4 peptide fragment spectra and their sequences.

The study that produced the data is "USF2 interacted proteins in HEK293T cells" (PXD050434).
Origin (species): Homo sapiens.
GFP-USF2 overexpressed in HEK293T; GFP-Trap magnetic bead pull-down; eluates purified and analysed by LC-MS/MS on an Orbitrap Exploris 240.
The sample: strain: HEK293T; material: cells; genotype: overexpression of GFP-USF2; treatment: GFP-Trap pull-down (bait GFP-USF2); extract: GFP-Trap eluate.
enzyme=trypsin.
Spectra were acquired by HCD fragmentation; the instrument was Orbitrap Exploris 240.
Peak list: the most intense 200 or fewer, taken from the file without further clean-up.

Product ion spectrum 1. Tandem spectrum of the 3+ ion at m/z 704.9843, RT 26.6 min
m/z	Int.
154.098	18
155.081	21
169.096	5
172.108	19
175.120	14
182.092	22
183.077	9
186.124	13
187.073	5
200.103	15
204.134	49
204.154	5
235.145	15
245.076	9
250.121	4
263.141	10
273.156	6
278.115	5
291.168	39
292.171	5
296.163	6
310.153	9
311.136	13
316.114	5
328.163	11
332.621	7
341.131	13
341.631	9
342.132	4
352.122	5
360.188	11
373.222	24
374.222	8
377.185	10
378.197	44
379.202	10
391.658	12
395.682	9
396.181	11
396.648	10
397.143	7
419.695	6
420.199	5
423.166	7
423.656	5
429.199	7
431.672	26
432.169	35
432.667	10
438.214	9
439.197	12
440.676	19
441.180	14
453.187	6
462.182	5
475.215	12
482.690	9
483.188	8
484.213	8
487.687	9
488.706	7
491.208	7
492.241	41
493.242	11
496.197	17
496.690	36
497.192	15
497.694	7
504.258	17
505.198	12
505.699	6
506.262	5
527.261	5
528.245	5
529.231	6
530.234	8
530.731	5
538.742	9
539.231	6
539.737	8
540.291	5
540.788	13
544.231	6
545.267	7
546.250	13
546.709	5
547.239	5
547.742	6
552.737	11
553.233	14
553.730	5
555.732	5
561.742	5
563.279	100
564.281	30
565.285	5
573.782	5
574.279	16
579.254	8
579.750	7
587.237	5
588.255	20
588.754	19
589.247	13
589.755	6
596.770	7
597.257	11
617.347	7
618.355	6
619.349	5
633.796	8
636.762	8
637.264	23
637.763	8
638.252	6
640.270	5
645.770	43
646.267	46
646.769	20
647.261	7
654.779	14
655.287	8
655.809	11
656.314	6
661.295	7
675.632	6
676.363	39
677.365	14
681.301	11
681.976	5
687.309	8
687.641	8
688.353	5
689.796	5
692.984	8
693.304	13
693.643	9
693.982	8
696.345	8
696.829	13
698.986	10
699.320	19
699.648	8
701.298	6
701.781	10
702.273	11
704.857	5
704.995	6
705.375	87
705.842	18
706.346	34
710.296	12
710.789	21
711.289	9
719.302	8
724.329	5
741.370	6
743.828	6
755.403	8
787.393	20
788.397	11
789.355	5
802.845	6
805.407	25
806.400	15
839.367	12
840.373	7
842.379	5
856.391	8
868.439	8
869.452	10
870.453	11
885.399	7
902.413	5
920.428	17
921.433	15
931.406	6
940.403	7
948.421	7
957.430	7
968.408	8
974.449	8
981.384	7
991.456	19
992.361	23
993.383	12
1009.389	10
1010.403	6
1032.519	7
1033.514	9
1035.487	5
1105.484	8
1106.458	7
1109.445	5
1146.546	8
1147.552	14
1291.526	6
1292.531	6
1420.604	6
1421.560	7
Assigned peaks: 172.108 = a2, 182.092 = b2-18, 183.077 = b2-17, 186.124 = y2-18, 187.073 = internal-AD, 200.103 = b2, 204.134 = y2, 245.076 = internal-DE, 273.156 = y3-18, 291.168 = y3, 292.171 = y3 isotope, 310.153 = b3-18, 311.136 = b3-17, 316.114 = internal-ADE, 328.163 = b3, 360.188 = y4-18, 378.197 = y4, 379.202 = y4 isotope, 429.199 = internal-ELAD, 431.672 = b7-18^2+, 432.169 = b7-17^2+, 432.667 = b7-17^2+ isotope, 438.214 = b4-18, 439.197 = b4-17, 440.676 = b7^2+, 441.180 = b7^2+ isotope, 475.215 = y5-17, 492.241 = y5, 493.242 = y5 isotope, 496.197 = b8-18^2+, 496.690 = b8-17^2+, 497.192 = b8-17^2+ isotope, 497.694 = b8-17^2+ 2nd isotope, 505.198 = b8^2+, 505.699 = b8^2+ isotope, 545.267 = y6-18, 546.250 = y6-17, 552.737 = b9-18^2+, 553.233 = b9-17^2+, 553.730 = b9-17^2+ isotope, 561.742 = b9^2+, 563.279 = y6, 564.281 = y6 isotope, 565.285 = y6 2nd isotope, 588.255 = b10-18^2+, 588.754 = b10-18^2+ isotope, 597.257 = b10^2+, 645.770 = b11-18^2+, 646.267 = b11-17^2+, 646.769 = b11-17^2+ isotope, 654.779 = b11^2+, 676.363 = y7, 677.365 = y7 isotope, 698.986 = precursor-18^3+, 699.320 = precursor-17^3+, 699.648 = precursor-17^3+ isotope, 710.296 = b12-18^2+, 710.789 = b12-17^2+, 711.289 = b12-17^2+ isotope, 719.302 = b12^2+, 724.329 = b6-17, 741.370 = b6, 787.393 = y8-18, 788.397 = y8-18 isotope, 802.845 = b14-17^2+, 805.407 = y8, 902.413 = y9-18, 920.428 = y9, 921.433 = y9 isotope, 948.421 = y17-18^2+, 957.430 = y17^2+, 974.449 = y10-17, 991.456 = y10, 992.361 = b8-17, 1009.389 = b8, 1291.526 = b11-17, 1292.531 = b11-17 isotope
First choice: QAQQERDELADEIANSSGK plus an aluminium ion in place of three protons (+23.958 Da), site not determined (90%)

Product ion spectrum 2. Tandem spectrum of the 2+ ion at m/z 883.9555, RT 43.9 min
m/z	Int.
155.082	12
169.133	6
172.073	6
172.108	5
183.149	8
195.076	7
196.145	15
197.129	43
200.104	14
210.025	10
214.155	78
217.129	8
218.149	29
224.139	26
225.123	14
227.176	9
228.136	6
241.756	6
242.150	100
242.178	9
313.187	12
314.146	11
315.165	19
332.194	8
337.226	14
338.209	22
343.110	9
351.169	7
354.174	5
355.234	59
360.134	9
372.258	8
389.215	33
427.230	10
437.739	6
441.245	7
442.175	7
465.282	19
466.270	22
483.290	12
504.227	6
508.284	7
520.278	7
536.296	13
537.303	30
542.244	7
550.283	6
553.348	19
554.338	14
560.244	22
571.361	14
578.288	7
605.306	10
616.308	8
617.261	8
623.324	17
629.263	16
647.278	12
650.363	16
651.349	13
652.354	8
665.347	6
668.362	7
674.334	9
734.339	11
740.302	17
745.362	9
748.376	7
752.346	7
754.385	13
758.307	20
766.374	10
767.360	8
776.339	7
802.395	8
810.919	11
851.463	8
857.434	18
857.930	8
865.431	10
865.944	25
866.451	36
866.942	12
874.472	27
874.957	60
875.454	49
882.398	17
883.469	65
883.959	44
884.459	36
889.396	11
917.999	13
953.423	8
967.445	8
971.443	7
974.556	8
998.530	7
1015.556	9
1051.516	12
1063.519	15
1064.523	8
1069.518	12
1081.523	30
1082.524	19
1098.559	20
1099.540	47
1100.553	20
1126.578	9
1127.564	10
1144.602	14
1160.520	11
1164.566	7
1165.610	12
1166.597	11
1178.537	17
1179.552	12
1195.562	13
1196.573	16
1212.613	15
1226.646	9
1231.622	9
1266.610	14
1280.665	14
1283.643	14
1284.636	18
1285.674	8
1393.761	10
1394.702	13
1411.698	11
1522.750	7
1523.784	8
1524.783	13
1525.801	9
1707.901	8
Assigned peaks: 172.073 = internal-GN, 172.108 = internal-QA-28, 200.104 = internal-QA, 214.155 = a2, 218.149 = y2, 224.139 = b2-18, 225.123 = b2-17, 227.176 = internal-LL, 242.150 = b2, 313.187 = internal-LQA, 314.146 = internal-QAN, 315.165 = y3-17, 332.194 = y3, 337.226 = b3-18, 338.209 = b3-17, 355.234 = b3, 389.215 = y4, 427.230 = internal-LQAN, 465.282 = b4-18, 466.270 = b4-17, 483.290 = b4, 537.303 = b5-17, 550.283 = y10^2+, 554.338 = b5, 605.306 = y6-18, 623.324 = y6, 650.363 = b6-18, 651.349 = b6-17, 652.354 = b6-17 isotope, 668.362 = b6, 754.385 = y14-18^2+, 758.307 = y7-18, 810.919 = y15-18^2+, 874.957 = precursor-18^2+, 875.454 = precursor-18^2+ isotope, 883.959 = precursor^2+, 884.459 = precursor^2+ isotope, 889.396 = y8, 974.556 = b9-17, 1081.523 = y10-18, 1082.524 = y10-18 isotope, 1099.540 = y10, 1126.578 = b10-18, 1127.564 = b10-17, 1144.602 = b10, 1195.562 = y11-18, 1196.573 = y11-17, 1231.622 = b11, 1266.610 = y12-18, 1284.636 = y12
First choice: QLLQANPILESFGNAK plus an aluminium ion in place of three protons (+23.958 Da), site not determined (90%)

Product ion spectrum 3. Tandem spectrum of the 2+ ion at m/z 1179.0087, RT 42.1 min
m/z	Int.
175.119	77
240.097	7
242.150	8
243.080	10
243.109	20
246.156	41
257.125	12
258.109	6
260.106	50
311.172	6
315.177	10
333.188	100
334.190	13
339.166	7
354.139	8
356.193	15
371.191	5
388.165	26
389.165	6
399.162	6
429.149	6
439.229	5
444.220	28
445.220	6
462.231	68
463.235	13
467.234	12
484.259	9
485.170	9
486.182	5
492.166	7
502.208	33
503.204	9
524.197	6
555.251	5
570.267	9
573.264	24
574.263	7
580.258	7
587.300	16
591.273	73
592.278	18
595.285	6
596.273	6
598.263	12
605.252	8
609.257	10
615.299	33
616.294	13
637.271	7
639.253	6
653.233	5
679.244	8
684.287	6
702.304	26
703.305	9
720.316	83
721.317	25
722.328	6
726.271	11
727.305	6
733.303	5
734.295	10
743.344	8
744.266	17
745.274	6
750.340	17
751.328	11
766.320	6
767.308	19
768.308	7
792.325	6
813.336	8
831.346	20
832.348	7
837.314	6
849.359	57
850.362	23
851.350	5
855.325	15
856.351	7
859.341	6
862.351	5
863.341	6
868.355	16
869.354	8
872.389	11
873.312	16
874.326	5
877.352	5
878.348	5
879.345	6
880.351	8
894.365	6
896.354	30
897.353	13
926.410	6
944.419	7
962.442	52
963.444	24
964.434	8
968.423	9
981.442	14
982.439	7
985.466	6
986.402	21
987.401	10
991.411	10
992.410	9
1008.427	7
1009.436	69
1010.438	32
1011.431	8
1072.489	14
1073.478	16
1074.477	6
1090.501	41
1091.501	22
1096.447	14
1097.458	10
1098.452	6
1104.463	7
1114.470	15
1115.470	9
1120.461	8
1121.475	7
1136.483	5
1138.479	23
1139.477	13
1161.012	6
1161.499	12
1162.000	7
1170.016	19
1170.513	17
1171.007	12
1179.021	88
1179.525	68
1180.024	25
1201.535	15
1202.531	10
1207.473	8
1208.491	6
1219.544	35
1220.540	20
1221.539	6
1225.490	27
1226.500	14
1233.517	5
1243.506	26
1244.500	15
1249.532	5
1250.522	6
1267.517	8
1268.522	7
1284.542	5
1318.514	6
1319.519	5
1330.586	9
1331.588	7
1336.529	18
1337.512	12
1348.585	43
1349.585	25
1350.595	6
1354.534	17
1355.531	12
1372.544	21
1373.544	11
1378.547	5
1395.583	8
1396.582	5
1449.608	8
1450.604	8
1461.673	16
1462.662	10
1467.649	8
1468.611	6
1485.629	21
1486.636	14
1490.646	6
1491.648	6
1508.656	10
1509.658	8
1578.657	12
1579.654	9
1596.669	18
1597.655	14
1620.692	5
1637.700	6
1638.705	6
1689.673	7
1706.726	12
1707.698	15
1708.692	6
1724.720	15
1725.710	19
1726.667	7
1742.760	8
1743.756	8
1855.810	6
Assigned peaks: 175.119 = y1, 240.097 = internal-EQ-18, 242.150 = internal-IQ, 243.080 = b2-17, 243.109 = internal-QN, 246.156 = y2, 257.125 = internal-QQ, 258.109 = internal-EQ, 260.106 = b2, 315.177 = y3-18, 333.188 = y3, 334.190 = y3 isotope, 356.193 = internal-QNI, 371.191 = internal-EQL, 388.165 = b3, 389.165 = b3 isotope, 444.220 = y4-18, 445.220 = y4-18 isotope, 462.231 = y4, 463.235 = y4 isotope, 502.208 = b4, 524.197 = internal-QE[Cation:Al]LE, 573.264 = y5-18, 574.263 = y5-18 isotope, 591.273 = y5, 592.278 = y5 isotope, 598.263 = b5-17, 702.304 = y6-18, 703.305 = y6-18 isotope, 720.316 = y6, 721.317 = y6 isotope, 743.344 = b6, 831.346 = y7-18, 832.348 = y7-18 isotope, 849.359 = y7, 850.362 = y7 isotope, 868.355 = a7, 869.354 = a7 isotope, 878.348 = b7-18, 896.354 = b7, 897.353 = b7 isotope, 962.442 = y8, 963.444 = y8 isotope, 981.442 = a8, 982.439 = a8 isotope, 1009.436 = b8, 1010.438 = b8 isotope, 1072.489 = y9-18, 1073.478 = y9-17, 1074.477 = y9-17 isotope, 1090.501 = y9, 1091.501 = y9 isotope, 1120.461 = b9-18, 1138.479 = b9, 1139.477 = b9 isotope, 1170.016 = precursor-18^2+, 1170.513 = precursor-18^2+ isotope, 1171.007 = precursor-18^2+ 2nd isotope, 1201.535 = y10-18, 1202.531 = y10-18 isotope, 1219.544 = y10, 1220.540 = y10 isotope, 1221.539 = y10 2nd isotope, 1267.517 = b10, 1268.522 = b10 isotope, 1330.586 = y11-18, 1331.588 = y11-18 isotope, 1348.585 = y11, 1349.585 = y11 isotope, 1350.595 = y11 2nd isotope, 1378.547 = b11-17, 1395.583 = b11, 1396.582 = b11 isotope, 1461.673 = y12, 1490.646 = b12-18, 1491.648 = b12-17, 1508.656 = b12, 1509.658 = b12 isotope, 1596.669 = y13-18, 1620.692 = b13-17, 1637.700 = b13, 1638.705 = b13 isotope, 1724.720 = y14-18, 1725.710 = y14-17, 1855.810 = y15
First choice: MQQNIQELEEQLEEEESAR + an aluminium ion in place of three protons (+23.958 Da) (site open) (90%)

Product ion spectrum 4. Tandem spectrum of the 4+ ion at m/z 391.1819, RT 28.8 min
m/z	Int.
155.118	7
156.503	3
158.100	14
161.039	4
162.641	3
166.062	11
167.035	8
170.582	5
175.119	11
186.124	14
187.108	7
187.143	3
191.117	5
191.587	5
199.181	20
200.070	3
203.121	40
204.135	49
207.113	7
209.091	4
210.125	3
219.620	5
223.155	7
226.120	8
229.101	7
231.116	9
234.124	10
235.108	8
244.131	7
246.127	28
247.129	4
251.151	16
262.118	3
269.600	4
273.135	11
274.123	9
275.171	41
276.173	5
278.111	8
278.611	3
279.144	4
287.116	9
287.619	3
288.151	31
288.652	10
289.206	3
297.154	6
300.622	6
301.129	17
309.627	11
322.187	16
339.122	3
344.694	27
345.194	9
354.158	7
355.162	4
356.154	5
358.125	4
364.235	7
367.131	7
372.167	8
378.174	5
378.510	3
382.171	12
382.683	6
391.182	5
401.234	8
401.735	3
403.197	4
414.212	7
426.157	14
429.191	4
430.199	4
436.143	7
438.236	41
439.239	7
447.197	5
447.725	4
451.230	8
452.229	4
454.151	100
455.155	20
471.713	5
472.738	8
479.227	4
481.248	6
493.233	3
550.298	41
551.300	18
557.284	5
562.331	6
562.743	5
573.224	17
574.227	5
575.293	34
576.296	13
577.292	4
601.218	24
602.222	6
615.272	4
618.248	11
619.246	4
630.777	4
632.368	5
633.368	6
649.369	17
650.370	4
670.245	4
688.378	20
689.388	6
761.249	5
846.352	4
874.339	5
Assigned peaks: 186.124 = y2-18, 187.108 = y2-17, 204.135 = y2, 207.113 = internal-YA-28, 219.620 = y4^2+, 223.155 = internal-IH-28, 226.120 = b2-18, 235.108 = internal-YA, 244.131 = b2, 246.127 = internal-C[Carbamidomethyl]I-28, 247.129 = internal-C[Carbamidomethyl]I-28 isotope, 251.151 = internal-IH, 273.135 = internal-HY-28, 274.123 = internal-C[Carbamidomethyl]I, 275.171 = y3, 276.173 = y3 isotope, 288.151 = y5^2+, 288.652 = y5^2+ isotope, 297.154 = b3-18, 301.129 = internal-HY, 339.122 = internal-KAD[Cation:Al], 344.694 = y6^2+, 345.194 = y6^2+ isotope, 364.235 = internal-IIH, 372.167 = internal-HYA, 391.182 = precursor^4+, 401.234 = y7^2+, 401.735 = y7^2+ isotope, 414.212 = internal-IHY, 426.157 = a4, 429.191 = internal-HYAG, 436.143 = b4-18, 438.236 = y4, 439.239 = y4 isotope, 454.151 = b4, 455.155 = b4 isotope, 472.738 = y8-17^2+, 481.248 = y8^2+, 562.743 = b9^2+, 573.224 = a5, 574.227 = a5 isotope, 575.293 = y5, 576.296 = y5 isotope, 601.218 = b5, 602.222 = b5 isotope, 615.272 = y10-18^2+, 688.378 = y6, 689.388 = y6 isotope, 761.249 = b6, 874.339 = b7
First choice: DKADFC[Carbamidomethyl]IIHYAGK and an aluminium ion in place of three protons (+23.958 Da), position not fixed by the fragments (90%)